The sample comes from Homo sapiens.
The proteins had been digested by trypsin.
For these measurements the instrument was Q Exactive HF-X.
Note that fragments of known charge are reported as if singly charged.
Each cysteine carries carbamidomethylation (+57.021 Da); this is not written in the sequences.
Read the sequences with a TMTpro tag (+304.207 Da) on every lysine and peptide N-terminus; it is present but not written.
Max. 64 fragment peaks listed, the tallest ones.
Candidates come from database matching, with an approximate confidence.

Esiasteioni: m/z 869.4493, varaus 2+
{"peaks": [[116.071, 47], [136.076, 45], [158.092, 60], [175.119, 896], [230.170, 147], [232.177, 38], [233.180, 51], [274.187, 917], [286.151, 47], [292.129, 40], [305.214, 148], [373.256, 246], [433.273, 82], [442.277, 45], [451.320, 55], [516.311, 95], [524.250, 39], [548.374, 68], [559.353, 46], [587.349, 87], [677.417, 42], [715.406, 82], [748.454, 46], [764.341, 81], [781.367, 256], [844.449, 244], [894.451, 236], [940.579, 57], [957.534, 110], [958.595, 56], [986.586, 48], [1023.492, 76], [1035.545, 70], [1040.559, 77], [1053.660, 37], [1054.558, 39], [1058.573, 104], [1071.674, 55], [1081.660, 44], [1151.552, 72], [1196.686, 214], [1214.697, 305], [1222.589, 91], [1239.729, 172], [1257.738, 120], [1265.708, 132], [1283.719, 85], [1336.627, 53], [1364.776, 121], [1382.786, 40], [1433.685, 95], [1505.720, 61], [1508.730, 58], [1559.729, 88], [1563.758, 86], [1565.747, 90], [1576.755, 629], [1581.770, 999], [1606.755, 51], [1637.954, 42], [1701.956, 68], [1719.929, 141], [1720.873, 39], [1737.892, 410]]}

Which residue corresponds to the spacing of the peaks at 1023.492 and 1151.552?
The interval measures 128.060 and matches glutamine (Q), residue mass 128.059.

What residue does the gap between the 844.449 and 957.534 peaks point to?
The interval measures 113.085 and matches leucine or isoleucine (L/I), residue mass 113.084.

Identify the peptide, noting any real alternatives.
PNAQELPSMYQR
Confidence: 99%

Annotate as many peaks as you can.
136.076 is imm. Y; 158.092 is y1-NH3; 175.119 is y1; 286.151 is y2-NH3; 305.214 is cleaved tag; 516.311 is b2; 559.353 is a3; 587.349 is b3; 715.406 is b4; 764.341 is y6-NH3; 781.367 is y6; 844.449 is b5; 894.451 is y7; 957.534 is b6; 1023.492 is y8; 1151.552 is y9; 1222.589 is y10; 1336.627 is y11; 1737.892 is parent

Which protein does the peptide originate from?
Prohibitin-2 (PHB2, Q99623), residues 112 to 123.

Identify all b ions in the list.
b2, b3, b4, b5 and b6.

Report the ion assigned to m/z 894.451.
At m/z 894.451: y7, corresponding to the last 7 residues (LPSMYQR), charge 1+.

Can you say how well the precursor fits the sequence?
The expected m/z is 869.4493, making the error 0.0 ppm.